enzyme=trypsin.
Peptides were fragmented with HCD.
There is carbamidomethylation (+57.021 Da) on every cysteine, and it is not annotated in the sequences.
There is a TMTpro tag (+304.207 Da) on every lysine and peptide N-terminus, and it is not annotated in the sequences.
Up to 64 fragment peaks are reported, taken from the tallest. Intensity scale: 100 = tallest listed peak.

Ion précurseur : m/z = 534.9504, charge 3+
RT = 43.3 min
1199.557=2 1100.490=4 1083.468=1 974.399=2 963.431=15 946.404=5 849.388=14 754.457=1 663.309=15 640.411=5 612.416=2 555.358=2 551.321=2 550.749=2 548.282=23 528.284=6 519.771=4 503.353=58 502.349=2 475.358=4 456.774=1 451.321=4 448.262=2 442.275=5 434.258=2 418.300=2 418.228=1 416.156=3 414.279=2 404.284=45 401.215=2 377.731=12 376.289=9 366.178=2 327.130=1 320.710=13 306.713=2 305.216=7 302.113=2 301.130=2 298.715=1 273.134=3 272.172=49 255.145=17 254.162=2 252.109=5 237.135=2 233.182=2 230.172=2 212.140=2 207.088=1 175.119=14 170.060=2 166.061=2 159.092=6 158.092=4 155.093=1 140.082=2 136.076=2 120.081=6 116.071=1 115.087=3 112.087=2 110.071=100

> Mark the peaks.
  110.07 immonium H
  112.09 immonium R-NH3
  120.08 immonium F
  158.09 y1-NH3
  159.09 immonium W
  175.12 y1
  237.14 internal-VH
  252.11 internal-HN
  254.16 y2-H2O
  255.15 y2-NH3
  272.17 y2
  273.13 internal-NW-CO
  301.13 internal-NW
  302.11 internal-WD
  305.22 whole tag
  320.71 b3^2+
  376.29 a1
  377.73 b4^2+
  401.22 y3
  404.28 b1
  416.16 internal-NWD
  475.36 a2
  503.35 b2
  519.77 b6-NH3^2+
  528.28 b6^2+
  548.28 y4
  550.75 y8^2+
  612.42 a3
  640.41 b3
  663.31 y5
  754.46 b4
  849.39 y6
  946.40 y7-NH3
  963.43 y7
  1083.47 y8-NH3
  1100.49 y8
  1199.56 y9

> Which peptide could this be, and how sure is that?
VVHNWDFEPR (confidence 0.99)